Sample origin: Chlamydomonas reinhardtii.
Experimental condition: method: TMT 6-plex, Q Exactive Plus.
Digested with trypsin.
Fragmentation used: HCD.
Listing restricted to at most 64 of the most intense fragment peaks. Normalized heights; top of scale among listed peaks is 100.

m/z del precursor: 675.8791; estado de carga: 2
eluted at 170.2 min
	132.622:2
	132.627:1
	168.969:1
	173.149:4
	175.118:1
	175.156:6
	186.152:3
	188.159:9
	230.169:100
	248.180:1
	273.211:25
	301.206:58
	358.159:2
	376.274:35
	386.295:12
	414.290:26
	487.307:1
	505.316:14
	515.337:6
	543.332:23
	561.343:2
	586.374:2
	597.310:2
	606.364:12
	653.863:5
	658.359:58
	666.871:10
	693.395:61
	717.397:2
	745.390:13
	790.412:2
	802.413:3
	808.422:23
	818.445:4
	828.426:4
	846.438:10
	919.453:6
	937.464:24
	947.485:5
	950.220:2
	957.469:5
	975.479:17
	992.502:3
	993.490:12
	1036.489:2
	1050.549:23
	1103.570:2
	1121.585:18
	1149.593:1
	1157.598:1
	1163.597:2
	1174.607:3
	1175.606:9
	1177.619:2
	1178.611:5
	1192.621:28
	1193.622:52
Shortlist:
* (+229.16)-AIEDSTEK(+229.16) - 99%
Modified residues: a TMT 6/10/11-plex tag on the N-terminus and a TMT 6/10/11-plex tag on K8
Calculated monoisotopic mass: 1349.7444 Da
Mass error: -0.6 ppm
Cleavages seen: 7 of 7
Interpreted peaks:
m/z 230.169: intact tag
m/z 273.211: a1
m/z 301.206: b1
m/z 358.159: internal IED
m/z 376.274: y1
m/z 386.295: a2
m/z 414.290: b2
m/z 487.307: y2-H2O
m/z 505.316: y2
m/z 515.337: a3
m/z 543.332: b3
m/z 606.364: y3
m/z 658.359: b4
m/z 666.871: prec-H2O(2+)
m/z 693.395: y4
m/z 717.397: a5
m/z 745.390: b5
m/z 790.412: y5-H2O
m/z 808.422: y5
m/z 818.445: a6
m/z 828.426: b6-H2O
m/z 846.438: b6
m/z 919.453: y6-H2O
m/z 937.464: y6
m/z 947.485: a7
m/z 957.469: b7-H2O
m/z 975.479: b7
m/z 1050.549: y7